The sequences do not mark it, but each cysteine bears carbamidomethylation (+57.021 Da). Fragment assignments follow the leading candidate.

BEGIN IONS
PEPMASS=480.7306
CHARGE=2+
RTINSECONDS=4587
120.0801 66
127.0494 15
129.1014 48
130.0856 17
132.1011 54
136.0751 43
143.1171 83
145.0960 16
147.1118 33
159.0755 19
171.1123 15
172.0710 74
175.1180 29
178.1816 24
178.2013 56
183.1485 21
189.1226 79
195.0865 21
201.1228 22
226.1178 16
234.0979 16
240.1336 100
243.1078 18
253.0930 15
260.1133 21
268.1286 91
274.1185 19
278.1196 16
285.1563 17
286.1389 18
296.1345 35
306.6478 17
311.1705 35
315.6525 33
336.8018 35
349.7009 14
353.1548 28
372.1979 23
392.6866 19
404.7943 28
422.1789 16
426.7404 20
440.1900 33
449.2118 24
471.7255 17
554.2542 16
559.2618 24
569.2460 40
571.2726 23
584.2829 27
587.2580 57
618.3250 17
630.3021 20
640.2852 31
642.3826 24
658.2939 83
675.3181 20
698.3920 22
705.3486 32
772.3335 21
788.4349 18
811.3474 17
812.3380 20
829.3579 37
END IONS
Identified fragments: 658.2939 [b7] | 189.1226 [y2] | 120.0801 [imm F] | 587.2580 [b6] | 132.1011 [y1] | 569.2460 [b6-H2O] | 829.3579 [b9] | 296.1345 [b3] | 440.1900 [b5] | 640.2852 [b7-H2O] | 353.1548 [b4] | 559.2618 [a6] | 772.3335 [b8] | 812.3380 [b9-NH3] | 392.6866 [y8-H2O++] | 159.0755 [b2] | 286.1389 [y3-NH3] | 243.1078 [int. ANG] | 471.7255 [precursor-H2O++] | 285.1563 [y3-H2O] | 811.3474 [b9-H2O] | 422.1789 [b5-H2O] | 278.1196 [b3-H2O] | 171.1123 [y2-H2O]
Rank 1: GTHGSFANGI, 0.99
Modified residues: none | Formula: C41H61N13O14 | Monoisotopic mass: 959.4461 Da | Intensity explained: 39% | Backbone bonds with an ion: 8 of 9 | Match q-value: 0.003 | Protein's organism: Homo sapiens | Observed mass: 959.447 Da | Termini: one end was not made by the enzyme | Residues whose order the peaks leave open: G1-T2

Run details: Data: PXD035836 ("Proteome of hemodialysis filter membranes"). The sample was prepared from Homo sapiens. The sample: material: hemodialysis membrane eluate; clinical group: end stage renal disease; treatment: hemodialysis; extract: chaotropic buffer elution; method: Orbitrap Fusion Lumos. Proteins were digested with trypsin. The peptide ions were fragmented by HCD.